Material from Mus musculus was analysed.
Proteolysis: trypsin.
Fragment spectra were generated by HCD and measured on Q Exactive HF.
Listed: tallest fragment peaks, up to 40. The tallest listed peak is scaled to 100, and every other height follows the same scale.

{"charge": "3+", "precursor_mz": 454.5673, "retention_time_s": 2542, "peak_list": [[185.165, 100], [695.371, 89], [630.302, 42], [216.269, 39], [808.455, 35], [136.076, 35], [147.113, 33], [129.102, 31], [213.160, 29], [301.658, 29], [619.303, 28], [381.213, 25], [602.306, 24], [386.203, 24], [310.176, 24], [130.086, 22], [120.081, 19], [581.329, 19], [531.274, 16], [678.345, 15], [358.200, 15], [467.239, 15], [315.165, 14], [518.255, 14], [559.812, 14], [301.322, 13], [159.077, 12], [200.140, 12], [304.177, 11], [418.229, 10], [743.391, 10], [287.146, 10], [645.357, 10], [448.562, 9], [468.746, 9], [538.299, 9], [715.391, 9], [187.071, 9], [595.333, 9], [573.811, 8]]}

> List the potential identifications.
FRYYLTNQEK
Estimated confidence: confident
Other possibilities: none close

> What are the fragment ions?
[(120.081, "F immonium"), (129.102, "y1-H2O"), (130.086, "y1-NH3"), (136.076, "Y immonium"), (147.113, "y1"), (287.146, "b2-NH3"), (304.177, "b2"), (386.203, "y3-H2O"), (448.562, "prec-H2O+++"), (467.239, "b3"), (518.255, "y4"), (602.306, "a4"), (619.303, "y5"), (630.302, "b4"), (715.391, "a5"), (743.391, "b5")]

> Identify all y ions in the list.
y1, y4 and y5.

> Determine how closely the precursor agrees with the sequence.
The theoretical m/z is 454.5665, which gives an error of +1.8 ppm.